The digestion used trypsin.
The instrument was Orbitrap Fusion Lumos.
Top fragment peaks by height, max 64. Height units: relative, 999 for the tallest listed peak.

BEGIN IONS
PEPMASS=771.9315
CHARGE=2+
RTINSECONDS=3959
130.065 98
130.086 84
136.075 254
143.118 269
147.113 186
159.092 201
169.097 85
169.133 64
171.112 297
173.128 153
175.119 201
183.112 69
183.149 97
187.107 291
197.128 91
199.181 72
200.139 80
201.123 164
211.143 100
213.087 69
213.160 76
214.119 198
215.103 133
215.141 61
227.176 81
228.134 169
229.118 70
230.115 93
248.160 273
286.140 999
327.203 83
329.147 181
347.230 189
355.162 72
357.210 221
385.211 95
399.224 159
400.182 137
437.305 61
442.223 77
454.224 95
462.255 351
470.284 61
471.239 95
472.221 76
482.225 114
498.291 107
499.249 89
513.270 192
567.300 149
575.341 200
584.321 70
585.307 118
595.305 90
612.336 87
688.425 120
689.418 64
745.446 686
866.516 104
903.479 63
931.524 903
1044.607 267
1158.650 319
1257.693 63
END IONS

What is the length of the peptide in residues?
14 residues long.

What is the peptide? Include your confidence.
VADVNLWGLIDVTK 0.99

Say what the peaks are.
| m/z | ion |
|---|---|
| 147.113 | y1 |
| 248.160 | y2 |
| 347.230 | y3 |
| 462.255 | y4 |
| 575.341 | y5 |
| 688.425 | y6 |
| 745.446 | y7 |
| 931.524 | y8 |
| 1044.607 | y9 |
| 1158.650 | y10 |
| 171.112 | b2 |
| 286.140 | b3 |
| 385.211 | b4 |
| 499.249 | b5 |
| 612.336 | b6 |
| 130.086 | y1-NH3 |
| 482.225 | b5-NH3 |
| 595.305 | b6-NH3 |
| 143.118 | a2 |
| 173.128 | int VT-CO |
| 183.112 | int VT-H2O |
| 187.107 | int DV-CO |
| 199.181 | int LI-CO |
| 200.139 | int NL-CO |
| 201.123 | int VT |
| 214.119 | int VN |
| 215.103 | int DV |
| 227.176 | int LI |
| 228.134 | int NL |
| 229.118 | int ID |
| 327.203 | int VNL |
| 329.147 | int DVN |
| 399.224 | int GLID |
| 400.182 | int ADVN |
| 159.092 | imm W |

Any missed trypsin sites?
The peptide contains none.

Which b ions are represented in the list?
b2, b3, b4, b5 and b6.